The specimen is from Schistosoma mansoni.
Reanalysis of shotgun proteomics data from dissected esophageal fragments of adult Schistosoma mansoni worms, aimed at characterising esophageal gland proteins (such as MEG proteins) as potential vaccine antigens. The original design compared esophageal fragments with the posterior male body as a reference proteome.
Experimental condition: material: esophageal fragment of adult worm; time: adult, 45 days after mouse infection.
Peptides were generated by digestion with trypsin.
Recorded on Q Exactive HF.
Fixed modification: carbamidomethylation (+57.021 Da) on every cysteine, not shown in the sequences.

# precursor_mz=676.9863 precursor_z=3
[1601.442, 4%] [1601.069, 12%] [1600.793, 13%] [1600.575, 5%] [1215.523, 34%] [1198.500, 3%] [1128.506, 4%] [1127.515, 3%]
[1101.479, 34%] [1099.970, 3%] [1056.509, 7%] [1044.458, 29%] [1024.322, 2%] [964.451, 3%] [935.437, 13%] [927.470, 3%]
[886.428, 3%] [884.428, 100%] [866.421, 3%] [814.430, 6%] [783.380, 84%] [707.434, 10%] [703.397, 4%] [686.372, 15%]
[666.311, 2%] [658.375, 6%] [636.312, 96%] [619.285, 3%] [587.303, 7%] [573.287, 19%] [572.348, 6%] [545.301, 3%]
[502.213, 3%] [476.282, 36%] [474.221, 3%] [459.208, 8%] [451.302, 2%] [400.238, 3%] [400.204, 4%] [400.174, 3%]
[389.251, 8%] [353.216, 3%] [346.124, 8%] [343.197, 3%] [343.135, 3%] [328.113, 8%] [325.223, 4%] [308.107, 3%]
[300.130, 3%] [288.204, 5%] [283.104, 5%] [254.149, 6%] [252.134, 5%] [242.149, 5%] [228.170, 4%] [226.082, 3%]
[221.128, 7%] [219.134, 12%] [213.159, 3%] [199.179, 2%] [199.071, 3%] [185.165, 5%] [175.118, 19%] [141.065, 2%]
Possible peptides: {"VKDTEIQNGCTFCSTIR": 0.99}
Chemical formula: C83H137N25O30S2
Matched intensity: 76%
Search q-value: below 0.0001
Protein's organism: Schistosoma mansoni
Precursor neutral mass: 2027.937 Da
Labelled peaks:
175.12: y1
288.20: y2
389.25: y3
476.28: y4
636.31: y5
783.38: y6
884.43: y7
1044.46: y8
1101.48: y9
1215.52: y10
228.17: b2
343.20: b3
573.29: b5
686.37: b6
814.43: b7
619.29: y5-NH3
866.42: y7-H2O
1198.50: y10-NH3
1127.52: b10-H2O
1128.51: b10-NH3
658.38: a6
242.15: int(IQ)
300.13: int(QNG)
308.11: int(FC)
328.11: int(DTE-H2O)
346.12: int(DTE)
459.21: int(DTEI)
474.22: int(KDTE)